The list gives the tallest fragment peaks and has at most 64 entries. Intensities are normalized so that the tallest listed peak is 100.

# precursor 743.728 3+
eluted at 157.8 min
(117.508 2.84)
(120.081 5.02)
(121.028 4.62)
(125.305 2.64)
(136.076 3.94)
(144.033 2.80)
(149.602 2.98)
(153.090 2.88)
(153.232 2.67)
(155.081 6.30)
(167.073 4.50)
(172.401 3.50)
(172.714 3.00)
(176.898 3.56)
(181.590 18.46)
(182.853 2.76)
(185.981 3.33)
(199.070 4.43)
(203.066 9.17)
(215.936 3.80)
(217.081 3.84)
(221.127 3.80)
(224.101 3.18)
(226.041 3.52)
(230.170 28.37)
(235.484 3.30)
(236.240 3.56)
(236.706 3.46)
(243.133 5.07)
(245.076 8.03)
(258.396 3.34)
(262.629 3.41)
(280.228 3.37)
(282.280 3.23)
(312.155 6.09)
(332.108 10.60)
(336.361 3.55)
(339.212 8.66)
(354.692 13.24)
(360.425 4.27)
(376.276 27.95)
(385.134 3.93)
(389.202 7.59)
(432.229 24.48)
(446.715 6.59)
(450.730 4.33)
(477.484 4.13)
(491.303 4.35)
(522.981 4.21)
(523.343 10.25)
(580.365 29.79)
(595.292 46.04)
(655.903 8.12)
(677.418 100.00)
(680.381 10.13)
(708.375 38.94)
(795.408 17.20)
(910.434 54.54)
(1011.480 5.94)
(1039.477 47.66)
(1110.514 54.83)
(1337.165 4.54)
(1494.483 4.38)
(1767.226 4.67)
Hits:
1. [TMT6plex]-SDYISDEALESLPGFK[TMT6plex] [99%]
PTMs: a TMT 6/10/11-plex tag on the N-terminus and a TMT 6/10/11-plex tag on K16
Calculated monoisotopic mass: 2228.1618 Da
Share of listed intensity explained: 75%
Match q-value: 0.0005
Stretches of unproven order: S1-D2, L9-L12
Fragment ions: 376.276 -> y1, 523.343 -> y2, 580.365 -> y3, 677.418 -> y4, 339.212 -> y4^2, 432.229 -> b2, 595.292 -> b3, 708.375 -> b4, 795.408 -> b5, 910.434 -> b6, 1039.477 -> b7, 1110.514 -> b8, 680.381 -> a4, 1011.480 -> a7, 155.081 -> internal PG, 199.070 -> internal ES-H2O, 203.066 -> internal SD, 217.081 -> internal ES, 243.133 -> internal LE, 245.076 -> internal DE, 332.108 -> internal SDE, 120.081 -> imm(F), 136.076 -> imm(Y), 230.170 -> whole tag

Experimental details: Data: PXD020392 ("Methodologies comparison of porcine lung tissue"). The sample under study is from Sus scrofa domesticus. Sample conditions: material: lung tissue; tmt mix: control and hydrogen sulfide inhalation lung samples; fraction: fraction 4. Protease used: trypsin. Spectra were acquired by HCD fragmentation; the instrument was Orbitrap Fusion Lumos.